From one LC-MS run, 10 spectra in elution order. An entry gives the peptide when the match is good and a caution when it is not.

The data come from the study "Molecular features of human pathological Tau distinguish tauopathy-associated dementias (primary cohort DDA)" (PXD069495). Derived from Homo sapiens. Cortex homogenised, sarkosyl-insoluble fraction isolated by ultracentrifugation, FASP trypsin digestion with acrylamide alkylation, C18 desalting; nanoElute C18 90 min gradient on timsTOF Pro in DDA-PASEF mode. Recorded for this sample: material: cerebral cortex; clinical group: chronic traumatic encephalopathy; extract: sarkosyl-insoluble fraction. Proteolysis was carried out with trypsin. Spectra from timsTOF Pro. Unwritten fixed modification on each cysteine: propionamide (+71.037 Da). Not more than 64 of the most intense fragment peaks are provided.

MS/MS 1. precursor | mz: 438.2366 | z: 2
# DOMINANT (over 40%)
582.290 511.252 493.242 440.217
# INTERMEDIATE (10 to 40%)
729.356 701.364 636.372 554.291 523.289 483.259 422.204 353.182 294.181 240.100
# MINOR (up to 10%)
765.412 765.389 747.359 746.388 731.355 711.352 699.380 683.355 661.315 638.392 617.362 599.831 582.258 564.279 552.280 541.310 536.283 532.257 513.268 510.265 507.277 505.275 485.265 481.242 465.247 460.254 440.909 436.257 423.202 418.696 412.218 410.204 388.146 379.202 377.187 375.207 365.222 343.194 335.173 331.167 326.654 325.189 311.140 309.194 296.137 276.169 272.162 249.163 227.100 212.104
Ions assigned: y2 294.181; y3 365.222; y4 436.257; y5 523.289; y6 636.372; b2 240.100; b3 353.182; b4 440.217; b5 511.252; b6 582.290; b7 729.356; y5-H2O 505.275; b3-H2O 335.173; b4-H2O 422.204; b5-H2O 493.242; b6-H2O 564.279; b7-H2O 711.352; a2 212.104; a3 325.189; a4 412.218; a5 483.259; a6 554.291; a7 701.364; ISA internal 272.162
Best match: QE(-18.01)ISAAFK
Match confidence: more likely than not, 65%
Precursor neutral mass: 874.459 Da

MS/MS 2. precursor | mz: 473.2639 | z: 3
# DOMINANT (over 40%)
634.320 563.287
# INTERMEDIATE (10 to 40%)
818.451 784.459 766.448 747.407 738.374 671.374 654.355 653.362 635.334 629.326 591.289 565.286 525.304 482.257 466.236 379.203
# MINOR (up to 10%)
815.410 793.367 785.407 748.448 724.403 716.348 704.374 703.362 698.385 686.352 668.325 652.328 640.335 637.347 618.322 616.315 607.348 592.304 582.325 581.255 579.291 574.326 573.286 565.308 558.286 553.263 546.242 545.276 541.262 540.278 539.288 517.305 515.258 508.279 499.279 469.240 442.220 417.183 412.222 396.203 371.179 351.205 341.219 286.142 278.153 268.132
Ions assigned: y2 278.153; y3 379.203; y4 466.236; y5 563.287; y6 634.320; y7 747.407; y8 818.451; b4 499.279; b6 671.374; b7 784.459; y5-H2O 545.276; y6-H2O 616.315; y10-NH3++ 508.279; b4-NH3 482.257; b5-H2O 582.325; b6-H2O 653.362; b6-NH3 654.355; b7-H2O 766.448; PST-H2O internal 268.132; PST internal 286.142; PSTM internal 417.183
Best match: QKEITALAPSTMK
Match confidence: almost certain, 99%
Precursor mass error: +3.7 ppm; Precursor neutral mass: 1416.770 Da

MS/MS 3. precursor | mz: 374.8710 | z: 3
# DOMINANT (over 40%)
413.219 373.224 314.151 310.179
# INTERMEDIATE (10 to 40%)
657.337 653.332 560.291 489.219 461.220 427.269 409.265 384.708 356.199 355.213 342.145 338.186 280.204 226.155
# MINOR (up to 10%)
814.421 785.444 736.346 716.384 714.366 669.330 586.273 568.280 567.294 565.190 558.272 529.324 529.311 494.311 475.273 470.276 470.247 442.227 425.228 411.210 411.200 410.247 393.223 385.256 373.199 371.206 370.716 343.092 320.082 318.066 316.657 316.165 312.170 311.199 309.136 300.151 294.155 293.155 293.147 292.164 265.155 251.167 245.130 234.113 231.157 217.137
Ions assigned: y2 310.179; y5 653.332; b2 226.155; b3 373.224; b4 470.276; b5 567.294; b6 714.366; y2-H2O 292.164; y2-NH3 293.147; b3-H2O 355.213; b3-NH3 356.199; FPD(-18.01) internal 342.145
Best match: KPFPD(-18.01)FVYK
Match confidence: more likely than not, 80%
Precursor neutral mass: 1121.591 Da

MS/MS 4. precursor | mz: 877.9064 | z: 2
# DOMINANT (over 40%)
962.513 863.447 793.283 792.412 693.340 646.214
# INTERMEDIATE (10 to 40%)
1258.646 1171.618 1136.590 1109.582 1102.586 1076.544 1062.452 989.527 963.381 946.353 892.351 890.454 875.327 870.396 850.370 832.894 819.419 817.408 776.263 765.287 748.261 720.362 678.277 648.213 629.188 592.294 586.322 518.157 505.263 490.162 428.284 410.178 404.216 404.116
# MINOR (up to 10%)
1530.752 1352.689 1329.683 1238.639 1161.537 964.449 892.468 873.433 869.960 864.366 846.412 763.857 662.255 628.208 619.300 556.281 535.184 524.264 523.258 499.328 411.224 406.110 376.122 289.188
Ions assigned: y3 289.188; y6 619.300; y7 720.362; y8 819.419; y9 890.454; y10 989.527; y11 1136.590; b3 376.122; b4 490.162; y9-NH3 873.433; b6-H2O 748.261
Best match: MDENEFVAVTS(+27.99)TNAAK
Match confidence: less likely, 25%
Competing matches: MDENEFVAVTST(+27.99)NAAK, less likely, 10%
Positional isomers that this scan does not fully resolve.
Precursor neutral mass: 1753.798 Da

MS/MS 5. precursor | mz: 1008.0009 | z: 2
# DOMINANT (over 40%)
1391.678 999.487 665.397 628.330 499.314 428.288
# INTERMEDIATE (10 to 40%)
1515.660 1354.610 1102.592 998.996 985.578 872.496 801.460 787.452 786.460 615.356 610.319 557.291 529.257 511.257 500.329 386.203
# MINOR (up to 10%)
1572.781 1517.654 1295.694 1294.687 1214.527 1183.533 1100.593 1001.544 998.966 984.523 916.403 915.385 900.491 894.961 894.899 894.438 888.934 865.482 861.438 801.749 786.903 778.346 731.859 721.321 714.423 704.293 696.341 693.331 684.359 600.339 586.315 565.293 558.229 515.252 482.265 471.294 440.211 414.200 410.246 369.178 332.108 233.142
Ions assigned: y5 615.356; y6 714.423; y7 801.460; y8 872.496; y9 985.578; y10 1100.593; y12 1294.687; y16++ 894.438; b6 721.321; b7 778.346; b8 915.385; b11 1214.527; y11-H2O++ 610.319; b6-NH3 704.293; p-H2O++ 998.996; p-NH3++ 999.487; ASVQ internal 386.203; y12 iso1 1295.694
Best match: LNTDNYGHDLASVQALQR
Match confidence: almost certain, 99%
Precursor mass error: +0.2 ppm; From protein: Spectrin alpha chain, non-erythrocytic 1 (SPTAN1, Q13813); Precursor neutral mass: 2013.987 Da

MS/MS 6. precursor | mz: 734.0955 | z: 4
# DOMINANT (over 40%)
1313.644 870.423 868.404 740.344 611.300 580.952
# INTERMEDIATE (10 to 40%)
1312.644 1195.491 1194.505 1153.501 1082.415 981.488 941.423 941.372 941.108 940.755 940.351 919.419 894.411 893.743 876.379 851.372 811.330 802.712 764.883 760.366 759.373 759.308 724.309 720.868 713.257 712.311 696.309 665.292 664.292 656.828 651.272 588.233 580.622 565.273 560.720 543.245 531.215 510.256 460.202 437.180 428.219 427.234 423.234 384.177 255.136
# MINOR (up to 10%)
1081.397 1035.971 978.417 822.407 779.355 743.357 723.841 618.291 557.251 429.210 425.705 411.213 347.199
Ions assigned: y3 347.199; y4 510.256; y5 611.300; y6 740.344; y7 868.404; y8 981.488; y11 1312.644; y11++ 656.828; y12++ 720.868; y15++ 870.423; y15+++ 580.622; y18++ 1035.971; b4 531.215; b5 588.233; b8 978.417; b10 1194.505; y7-NH3 851.372; y7-H2O++ 425.705; y16-NH3++ 919.419; b20-NH3++ 1153.501; KDTD internal 460.202; y15+++ iso1 580.952
Best match: (+27.99)-LEEMGFKDTDPDSKPFSLQETYEAK
Match confidence: highly likely, 85%
Precursor mass error: +7.0 ppm; Precursor neutral mass: 2932.353 Da

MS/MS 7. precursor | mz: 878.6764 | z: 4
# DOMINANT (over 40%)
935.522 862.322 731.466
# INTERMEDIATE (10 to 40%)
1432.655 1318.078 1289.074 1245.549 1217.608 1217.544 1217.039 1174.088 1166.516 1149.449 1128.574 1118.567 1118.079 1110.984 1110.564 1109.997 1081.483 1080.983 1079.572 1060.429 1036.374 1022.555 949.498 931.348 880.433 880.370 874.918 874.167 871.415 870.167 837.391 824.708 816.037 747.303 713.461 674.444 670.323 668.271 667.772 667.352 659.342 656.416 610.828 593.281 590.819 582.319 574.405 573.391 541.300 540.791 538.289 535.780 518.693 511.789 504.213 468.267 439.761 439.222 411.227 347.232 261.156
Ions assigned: y3 347.232; y5 573.391; y6 674.444; y7 731.466; y8++ 439.761; y9 935.522; y9++ 468.267; y10 1022.555; y10++ 511.789; y11 1079.572; y12++ 590.819; y23++ 1118.079; b6 747.303; b7 862.322; b8 1036.374; b8++ 518.693; b9 1149.449; b11++ 667.772; b18++ 1080.983; b21++ 1166.516; b22++ 1217.039; b23++ 1245.549; b24++ 1289.074; y7-H2O 713.461; y15-H2O++ 667.352; p-H2O++++ 874.167; b11++ iso1 668.271; b18++ iso1 1081.483; b22++ iso1 1217.544
Best match: (+27.99)-KEAESCDCLQGFQLTHSLGGGTGSGM(+15.99)GTLLISK
Match confidence: less likely, 35%
Competing matches: (+27.99)-KEAESCDCLQGFQLTHSLGGGTGSGM(+15.99)GTLLLSK, less likely, 35%; KEAES(+27.99)CDCLQGFQLTHSLGGGTGSGM(+15.99)GTLLISK, less likely, 10%
Precursor neutral mass: 3510.676 Da

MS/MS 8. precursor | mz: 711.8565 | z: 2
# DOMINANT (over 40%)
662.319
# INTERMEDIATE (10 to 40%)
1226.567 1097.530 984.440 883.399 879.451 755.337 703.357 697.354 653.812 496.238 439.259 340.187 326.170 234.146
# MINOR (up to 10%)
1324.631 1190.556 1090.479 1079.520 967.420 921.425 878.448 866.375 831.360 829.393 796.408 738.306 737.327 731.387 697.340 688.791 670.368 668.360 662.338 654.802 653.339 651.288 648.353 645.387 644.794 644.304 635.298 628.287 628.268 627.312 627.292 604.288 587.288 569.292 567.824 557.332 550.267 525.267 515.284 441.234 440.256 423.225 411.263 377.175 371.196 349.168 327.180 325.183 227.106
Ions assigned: y2 234.146; y3 349.168; y4 496.238; y5 627.292; y6 755.337; y7 883.399; y8 984.440; y9 1097.530; y10 1226.567; y11++ 662.319; b3 326.170; b4 439.259; b6 668.360; b7 796.408; y6-H2O 737.327; y6-NH3 738.306; y7-NH3 866.375; y8-NH3 967.420; y9-H2O 1079.520; y11-NH3++ 653.812; PEL internal 340.187; PELT internal 441.234; PELTQ internal 569.292; PELTQQ internal 697.354
Best match: VPELTQQMFDSK
Match confidence: almost certain, 99%
Precursor mass error: +8.7 ppm; Precursor neutral mass: 1421.698 Da

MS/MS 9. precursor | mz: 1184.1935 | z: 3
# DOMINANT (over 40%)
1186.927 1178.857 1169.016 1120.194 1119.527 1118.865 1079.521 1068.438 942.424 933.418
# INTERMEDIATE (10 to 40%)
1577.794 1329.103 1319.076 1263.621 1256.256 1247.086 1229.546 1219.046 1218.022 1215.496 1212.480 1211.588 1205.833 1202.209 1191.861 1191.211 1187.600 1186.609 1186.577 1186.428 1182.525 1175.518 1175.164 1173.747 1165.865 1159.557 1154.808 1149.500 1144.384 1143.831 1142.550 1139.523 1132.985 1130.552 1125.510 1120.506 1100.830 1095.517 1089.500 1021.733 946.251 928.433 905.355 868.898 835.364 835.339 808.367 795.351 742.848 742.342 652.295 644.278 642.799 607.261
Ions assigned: no assignments
Best match: unknown
Precursor neutral mass: 3549.559 Da

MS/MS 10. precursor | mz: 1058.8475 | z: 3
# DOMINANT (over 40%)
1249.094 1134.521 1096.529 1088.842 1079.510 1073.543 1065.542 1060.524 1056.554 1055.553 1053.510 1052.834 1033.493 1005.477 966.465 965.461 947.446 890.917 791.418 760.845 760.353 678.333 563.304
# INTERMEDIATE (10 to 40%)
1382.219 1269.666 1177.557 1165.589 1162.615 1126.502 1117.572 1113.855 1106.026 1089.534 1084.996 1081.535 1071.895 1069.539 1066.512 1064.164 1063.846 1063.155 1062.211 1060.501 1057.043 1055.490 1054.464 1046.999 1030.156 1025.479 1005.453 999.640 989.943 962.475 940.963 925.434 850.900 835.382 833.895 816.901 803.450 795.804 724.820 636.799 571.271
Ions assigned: y5 563.304; y6 678.333; y7 791.418; y8 965.461; y10 1165.589; b13++ 724.820; b14++ 760.353; b15++ 833.895; b19++ 1055.490; y8-H2O 947.446; y20-NH3++ 1069.539; b19-NH3++ 1046.999; b20-NH3++ 1096.529; p-NH3+++ 1052.834; y8 iso1 966.465
Best match: GQFHEYQESTIGAAFLTQTVCLDDTTVK selected as M+1
Match confidence: highly likely, 85%
From protein: Ras-related protein Rab-5C (RAB5C, P51148); Precursor neutral mass: 3173.521 Da (M+1 peak)